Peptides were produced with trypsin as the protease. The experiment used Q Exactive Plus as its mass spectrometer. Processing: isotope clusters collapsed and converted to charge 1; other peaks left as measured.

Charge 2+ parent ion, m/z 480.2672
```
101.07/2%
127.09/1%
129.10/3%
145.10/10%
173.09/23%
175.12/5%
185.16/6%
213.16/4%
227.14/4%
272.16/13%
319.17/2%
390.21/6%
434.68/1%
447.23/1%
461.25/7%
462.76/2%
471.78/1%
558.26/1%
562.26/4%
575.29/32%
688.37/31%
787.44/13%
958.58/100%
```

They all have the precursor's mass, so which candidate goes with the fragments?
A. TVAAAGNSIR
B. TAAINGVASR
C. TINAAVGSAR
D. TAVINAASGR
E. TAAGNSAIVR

It is D, TAVINAASGR.

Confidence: confident
Fragment ions:
145.10,a2
173.09,b2
175.12,y1
185.16,int(VI-CO)
213.16,int(VI)
272.16,b3
319.17,y3
390.21,y4
461.25,y5
558.26,y6-NH3
575.29,y6
688.37,y7
787.44,y8